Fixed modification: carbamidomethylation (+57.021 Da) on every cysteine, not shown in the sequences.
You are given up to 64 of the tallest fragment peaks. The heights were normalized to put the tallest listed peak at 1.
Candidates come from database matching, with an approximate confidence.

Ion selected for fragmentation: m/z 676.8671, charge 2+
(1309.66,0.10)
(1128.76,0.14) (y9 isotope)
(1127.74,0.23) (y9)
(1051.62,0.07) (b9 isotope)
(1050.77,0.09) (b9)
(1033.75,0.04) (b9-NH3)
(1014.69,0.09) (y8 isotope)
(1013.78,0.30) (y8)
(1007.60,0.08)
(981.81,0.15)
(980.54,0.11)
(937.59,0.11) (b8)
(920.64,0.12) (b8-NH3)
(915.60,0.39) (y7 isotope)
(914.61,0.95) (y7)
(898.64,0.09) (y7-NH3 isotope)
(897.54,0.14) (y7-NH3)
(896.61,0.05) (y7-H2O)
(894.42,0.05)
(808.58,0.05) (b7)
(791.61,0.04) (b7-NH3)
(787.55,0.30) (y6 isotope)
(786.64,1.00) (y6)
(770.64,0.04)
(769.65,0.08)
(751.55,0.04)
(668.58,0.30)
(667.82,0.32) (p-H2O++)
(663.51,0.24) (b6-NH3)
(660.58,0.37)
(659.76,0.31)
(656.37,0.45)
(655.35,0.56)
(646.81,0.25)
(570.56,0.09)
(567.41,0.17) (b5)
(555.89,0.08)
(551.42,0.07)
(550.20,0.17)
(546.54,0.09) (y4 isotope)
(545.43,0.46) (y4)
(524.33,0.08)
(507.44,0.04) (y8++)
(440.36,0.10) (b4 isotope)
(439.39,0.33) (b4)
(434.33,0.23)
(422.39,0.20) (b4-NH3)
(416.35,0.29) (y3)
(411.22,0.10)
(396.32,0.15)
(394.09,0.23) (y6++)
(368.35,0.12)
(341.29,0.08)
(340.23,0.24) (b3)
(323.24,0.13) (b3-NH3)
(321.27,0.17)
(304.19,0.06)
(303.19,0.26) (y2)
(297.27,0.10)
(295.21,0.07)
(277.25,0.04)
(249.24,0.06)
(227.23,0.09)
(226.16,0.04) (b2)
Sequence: (+26.02)-QANVQIQEIQR (good)
Modified residues: an acetaldehyde adduct on the N-terminus; Precursor mass error: -0.9 ppm; Intensity explained: 61%; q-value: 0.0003; Source protein: LINE-1 retrotransposable element ORF1 protein (L1RE1, Q9UN81); Protein positions: 192-202; Taxon: Homo sapiens; Observed mass: 1351.720 Da

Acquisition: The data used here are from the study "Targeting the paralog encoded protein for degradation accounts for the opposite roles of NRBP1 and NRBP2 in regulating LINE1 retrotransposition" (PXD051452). The sample comes from Homo sapiens. Sample conditions: strain: MCF-7; material: cells; extract: immunoprecipitate, in-gel trypsin digest. Proteins were subjected to digestion with trypsin. Fragment m/z values are accurate only to about 0.5.